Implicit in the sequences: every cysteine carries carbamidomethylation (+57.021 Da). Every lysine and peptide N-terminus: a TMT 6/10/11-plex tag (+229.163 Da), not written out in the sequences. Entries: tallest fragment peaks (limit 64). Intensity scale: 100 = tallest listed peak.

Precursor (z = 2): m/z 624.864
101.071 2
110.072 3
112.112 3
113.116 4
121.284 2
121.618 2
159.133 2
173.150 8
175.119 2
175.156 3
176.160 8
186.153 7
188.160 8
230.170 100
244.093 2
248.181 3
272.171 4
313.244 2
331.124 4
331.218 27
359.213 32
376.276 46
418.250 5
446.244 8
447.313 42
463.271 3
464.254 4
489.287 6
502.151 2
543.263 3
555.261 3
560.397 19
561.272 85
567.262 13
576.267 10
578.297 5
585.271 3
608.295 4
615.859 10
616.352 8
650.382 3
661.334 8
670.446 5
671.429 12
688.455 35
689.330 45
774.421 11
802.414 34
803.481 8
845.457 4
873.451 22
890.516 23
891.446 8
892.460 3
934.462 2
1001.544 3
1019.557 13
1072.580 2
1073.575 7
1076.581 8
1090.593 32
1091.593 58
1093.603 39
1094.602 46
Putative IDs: {"ESDQLAK": "99%"}
PTMs: only the fixed ones
Cleavages seen: 6 of 6
Organism: Rattus norvegicus
Observed mass: 1247.713 Da
Stretches of unproven order: none
Assignments:
101.071 2 imm Q
110.072 3 ?
112.112 3 ?
113.116 4 ?
121.284 2 ?
121.618 2 ?
159.133 2 ?
173.150 8 ?
175.119 2 ?
175.156 3 ?
176.160 8 ?
186.153 7 ?
188.160 8 ?
230.170 100 tag ion
244.093 2 int DQ
248.181 3 ?
272.171 4 ?
313.244 2 ?
331.124 4 int SDQ
331.218 27 a1
359.213 32 b1
376.276 46 y1
418.250 5 a2
446.244 8 b2
447.313 42 y2
463.271 3 ?
464.254 4 ?
489.287 6 ?
502.151 2 ?
543.263 3 b3-H2O
555.261 3 ?
560.397 19 y3
561.272 85 b3
567.262 13 ?
576.267 10 ?
578.297 5 ?
585.271 3 ?
608.295 4 ?
615.859 10 precursor-H2O++
616.352 8 precursor-NH3++
650.382 3 ?
661.334 8 a4
670.446 5 y4-H2O
671.429 12 y4-NH3
688.455 35 y4
689.330 45 b4
774.421 11 a5
802.414 34 b5
803.481 8 y5
845.457 4 a6
873.451 22 b6
890.516 23 y6
891.446 8 ?
892.460 3 ?
934.462 2 ?
1001.544 3 ?
1019.557 13 ?
1072.580 2 ?
1073.575 7 ?
1076.581 8 ?
1090.593 32 ?
1091.593 58 ?
1093.603 39 ?
1094.602 46 ?

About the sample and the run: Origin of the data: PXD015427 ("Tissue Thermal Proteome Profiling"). This sample is of Rattus norvegicus origin. Protease used: trypsin. Peptides were fragmented with HCD and the spectra were recorded on Q Exactive.